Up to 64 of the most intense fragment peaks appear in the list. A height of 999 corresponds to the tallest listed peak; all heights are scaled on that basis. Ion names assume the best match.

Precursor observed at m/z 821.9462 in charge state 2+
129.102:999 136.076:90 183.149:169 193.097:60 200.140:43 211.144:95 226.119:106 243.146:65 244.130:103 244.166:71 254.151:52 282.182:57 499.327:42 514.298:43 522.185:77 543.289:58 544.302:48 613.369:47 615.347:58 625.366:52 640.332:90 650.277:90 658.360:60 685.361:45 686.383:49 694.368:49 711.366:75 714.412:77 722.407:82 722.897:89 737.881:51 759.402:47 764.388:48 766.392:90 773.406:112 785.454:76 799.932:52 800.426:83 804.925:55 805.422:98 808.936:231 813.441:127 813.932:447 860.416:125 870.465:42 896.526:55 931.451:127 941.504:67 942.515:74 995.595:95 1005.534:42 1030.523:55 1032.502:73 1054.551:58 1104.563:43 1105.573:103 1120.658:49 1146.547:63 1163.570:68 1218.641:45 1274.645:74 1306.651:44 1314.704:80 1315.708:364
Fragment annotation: 244.166 [y2 +PK], 543.289 [y5 +ANN], 870.465 [y8 +DLV], 941.504 [y9 +A], 1104.563 [y10 +Y], 1314.704 [y12 +PL], 773.406 [b7], 129.102 [y1-H2O], 685.361 [b6-NH3], 813.441 [parent-NH3++], 136.076 [imm. Y], 942.515 [y9 iso1]
Proposed sequence: EAKPLYADLVANNPK
Posterior probability: 0.90
PTMs: none; Formula: C74H119N19O23; Calculated monoisotopic mass: 1641.8726 Da; Matched intensity: 29%; Backbone bonds with an ion: 6 of 14; Protein match: Tetratricopeptide TPR_2 repeat-containing protein (Celly_1234, F0RGN3); Protein positions: 104-118; Neutral mass: 1641.878 Da

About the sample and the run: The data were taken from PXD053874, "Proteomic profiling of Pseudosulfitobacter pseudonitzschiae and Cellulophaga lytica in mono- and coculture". Organisms in this study: Cellulophaga lytica and Pseudosulfitobacter pseudonitzschiae. Recorded for this sample: material: cells from agar colonies; medium: RMAR agar (1.2% agar). Protease used: trypsin. MS/MS on Orbitrap Exploris 480, fragmentation by HCD.